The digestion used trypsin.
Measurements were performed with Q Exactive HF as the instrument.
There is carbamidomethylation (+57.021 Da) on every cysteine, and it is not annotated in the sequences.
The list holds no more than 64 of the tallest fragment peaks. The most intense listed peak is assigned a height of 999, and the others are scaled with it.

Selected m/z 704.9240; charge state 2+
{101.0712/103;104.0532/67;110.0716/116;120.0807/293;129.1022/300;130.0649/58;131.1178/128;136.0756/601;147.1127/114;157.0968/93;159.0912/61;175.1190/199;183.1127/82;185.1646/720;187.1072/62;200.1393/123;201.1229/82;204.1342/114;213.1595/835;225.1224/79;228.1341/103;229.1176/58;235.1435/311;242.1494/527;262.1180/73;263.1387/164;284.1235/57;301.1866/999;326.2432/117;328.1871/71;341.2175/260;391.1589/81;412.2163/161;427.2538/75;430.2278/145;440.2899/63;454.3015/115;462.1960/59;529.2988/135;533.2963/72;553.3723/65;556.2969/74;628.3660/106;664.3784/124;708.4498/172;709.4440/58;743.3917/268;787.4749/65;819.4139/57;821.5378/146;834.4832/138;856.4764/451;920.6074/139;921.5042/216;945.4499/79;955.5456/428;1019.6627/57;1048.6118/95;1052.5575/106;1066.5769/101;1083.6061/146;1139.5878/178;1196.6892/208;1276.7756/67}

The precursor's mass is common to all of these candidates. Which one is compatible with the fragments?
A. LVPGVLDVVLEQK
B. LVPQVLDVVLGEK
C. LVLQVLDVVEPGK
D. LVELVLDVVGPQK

C
Matched b and y ions by option: 3 for A, 3 for B, 15 for C and 3 for D.

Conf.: 99%
Assigned peaks: y3 301.1866, b2 213.1595, a2 185.1646, internal LQ 242.1494, y8 856.4764, y9 955.5456, y1-18 129.1022, y7 743.3917, internal VLQ 341.2175, y11 1196.6892, y4-18 412.2163, y10 1083.6061, y4 430.2278, y5 529.2988, internal QV-28 200.1393, b3 326.2432, b4 454.3015, y1 147.1127, y2 204.1342, y6 628.3660, internal QV 228.1341, imm Q 101.0712, y10-17 1066.5769, internal LD-28 201.1229, internal VLDV 427.2538, y10-18(2+) 533.2963, internal VLD 328.1871, b5 553.3723, internal VLQV 440.2899, y2-17 187.1072, internal LD 229.1176, internal EPG 284.1235
Likely co-fragmented peptide: VYSTTQGVEQVVLGLHIIR/3 at m/z 704.73, with y1 175.1190, b2 263.1387, y6 708.4498, y7 821.5378, y8 920.6074, y11 1276.7756